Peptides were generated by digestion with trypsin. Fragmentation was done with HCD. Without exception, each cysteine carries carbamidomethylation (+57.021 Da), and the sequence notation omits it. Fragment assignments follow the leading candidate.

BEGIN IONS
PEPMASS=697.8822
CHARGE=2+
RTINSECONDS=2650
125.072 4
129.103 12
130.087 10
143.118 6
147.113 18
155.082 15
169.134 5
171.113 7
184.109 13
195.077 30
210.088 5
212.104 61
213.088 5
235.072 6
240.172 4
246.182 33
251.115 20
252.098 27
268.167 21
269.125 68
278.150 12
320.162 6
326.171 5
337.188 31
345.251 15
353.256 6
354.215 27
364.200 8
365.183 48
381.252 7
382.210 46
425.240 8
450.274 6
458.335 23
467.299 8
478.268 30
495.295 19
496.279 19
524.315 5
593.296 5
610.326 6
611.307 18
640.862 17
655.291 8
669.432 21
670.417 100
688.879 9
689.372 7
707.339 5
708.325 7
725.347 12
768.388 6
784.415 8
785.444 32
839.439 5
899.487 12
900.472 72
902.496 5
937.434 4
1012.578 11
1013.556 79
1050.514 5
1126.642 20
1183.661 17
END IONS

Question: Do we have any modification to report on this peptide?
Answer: Yes, it carries deamidation on N9.

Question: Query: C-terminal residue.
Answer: Lysine (K)

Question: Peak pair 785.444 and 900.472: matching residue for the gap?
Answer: The interval measures 115.028 and matches aspartate (D), residue mass 115.027.

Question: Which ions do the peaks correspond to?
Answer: 670.417 [y6+] | 1013.556 [y9+] | 900.472 [y8+] | 269.125 [b3+] | 212.104 [b2+] | 365.183 [b4-NH3+] | 382.210 [b4+] | 246.182 [y2+] | 785.444 [y7+] | 478.268 [b5-NH3+] | 195.077 [b2-NH3+] | 252.098 [b3-NH3+] | 354.215 [a4+] | 458.335 [y4+] | 268.167 [PGL internal] | 1126.642 [y10+] | 251.115 [b3-H2O+] | 495.295 [b5+] | 496.279 [PGLLD internal] | 611.307 [PGLLDD internal] | 147.113 [y1+] | 1183.661 [y11+] | 640.862 [y12++] | 345.251 [y3+] | 155.082 [PG internal] | 184.109 [a2+] | 725.347 [b7+] | 129.103 [y1-H2O+] | 130.087 [y1-NH3+] | 688.879 [precursor-H2O++] | 467.299 [a5+] | 425.240 [PN(deam)LV internal] | 364.200 [b4-H2O+] | 381.252 [PGLL internal] | 708.325 [b7-NH3+] | 689.372 [precursor-NH3++] | 171.113 [GL internal] | 143.118 [GL-CO internal] | 610.326 [b6+] | 326.171 [PN(deam)L internal] | 213.088 [DP internal] | 1050.514 [b10+] | 707.339 [b7-H2O+] | 593.296 [b6-NH3+] | 937.434 [b9+]

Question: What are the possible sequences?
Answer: NPGLLDDPN(deam)LVVK
Confidence: confident
Alternatives: none

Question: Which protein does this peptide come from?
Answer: Phosphatidate phosphatase LPIN3 (LPIN3, Q9BQK8), residues 470 to 482.

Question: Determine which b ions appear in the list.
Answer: b2, b3, b4, b5, b6, b7, b9 and b10.

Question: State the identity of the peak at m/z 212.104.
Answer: m/z 212.104 is b2+: the first 2 residues (NP), charge 1+.